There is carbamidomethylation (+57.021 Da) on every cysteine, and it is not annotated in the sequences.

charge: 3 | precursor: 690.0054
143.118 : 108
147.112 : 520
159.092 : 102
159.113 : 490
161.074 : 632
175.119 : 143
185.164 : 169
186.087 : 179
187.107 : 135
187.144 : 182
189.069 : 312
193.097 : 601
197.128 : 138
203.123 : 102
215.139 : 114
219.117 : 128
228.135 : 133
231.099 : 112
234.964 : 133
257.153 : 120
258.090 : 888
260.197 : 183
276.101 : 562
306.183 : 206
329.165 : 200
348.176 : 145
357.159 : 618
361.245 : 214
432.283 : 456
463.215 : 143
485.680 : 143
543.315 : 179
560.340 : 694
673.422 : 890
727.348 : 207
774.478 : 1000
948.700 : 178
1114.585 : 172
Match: GMSVFGQTEDNQTIQATIK
Confidence in the match: 0.99
PTMs: none | Molecular formula: C87H142N24O32S | Monoisotopic mass: 2066.9943 Da | Mass error: +0.0 ppm | Intensity explained: 73% | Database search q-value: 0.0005 | Protein: FKBP-type peptidyl-prolyl cis-trans isomerase SlyD (slyD, Q9ZK89) | Residues: 97-115 | Observed mass: 2066.994 Da | Stretches of unproven order: G1-M2, V4-Q12
Labelled peaks:
ion	m/z
y7	774.478
y6	673.422
b3-18	258.090
y5	560.340
a2	161.074
b4-18	357.159
b3	276.101
y1	147.112
int SV-28	159.113
y4	432.283
b2	189.069
y3	361.245
y2	260.197
int TI-28	187.144
y5-17	543.315
int GQ	186.087
int TI-18	197.128
int SV	187.107
int TI	215.139
int TE	231.099

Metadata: The sample: organism: Helicobacter pylori. Proteolysis: trypsin.